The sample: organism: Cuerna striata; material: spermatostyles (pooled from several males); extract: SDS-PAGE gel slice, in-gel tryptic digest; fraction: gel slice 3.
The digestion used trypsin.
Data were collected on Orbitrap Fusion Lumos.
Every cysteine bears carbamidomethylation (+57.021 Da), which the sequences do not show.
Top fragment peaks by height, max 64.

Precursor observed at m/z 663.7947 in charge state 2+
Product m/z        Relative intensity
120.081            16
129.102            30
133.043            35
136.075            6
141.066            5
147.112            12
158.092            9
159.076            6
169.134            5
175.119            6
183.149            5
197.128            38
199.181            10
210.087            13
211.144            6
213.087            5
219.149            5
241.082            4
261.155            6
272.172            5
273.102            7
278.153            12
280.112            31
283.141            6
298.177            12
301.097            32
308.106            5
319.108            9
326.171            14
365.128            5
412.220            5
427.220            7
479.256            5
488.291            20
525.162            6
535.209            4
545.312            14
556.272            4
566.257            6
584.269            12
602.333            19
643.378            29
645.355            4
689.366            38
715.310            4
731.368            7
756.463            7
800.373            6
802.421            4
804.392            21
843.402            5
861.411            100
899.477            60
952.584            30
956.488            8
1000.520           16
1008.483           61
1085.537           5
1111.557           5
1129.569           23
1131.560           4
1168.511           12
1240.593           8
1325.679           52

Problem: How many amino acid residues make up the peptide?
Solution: A total of 13 residues.

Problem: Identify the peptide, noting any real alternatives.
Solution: GTCFGDSGGPLMK
Match confidence: secure
Could also be: none in contention

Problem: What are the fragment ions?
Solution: immonium F (120.081), y1-H2O (129.102), immonium C(cam) (133.043), b2-H2O (141.066), y1 (147.112), b2 (159.076), y2 (278.153), b3-H2O (301.097), b3 (319.108), internal-CFG (365.128), y4 (488.291), y5 (545.312), y6 (602.333), y7 (689.366), y8 (804.392), y9-H2O (843.402), y9 (861.411), y10 (1008.483), y11 (1168.511)

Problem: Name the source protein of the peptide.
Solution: Peptidase S1 domain-containing protein (g.9985, A0A1B6GC32, Cuerna arida), residues 173 to 185.

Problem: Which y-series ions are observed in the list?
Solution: y1, y2, y4, y5, y6, y7, y8, y9, y10 and y11.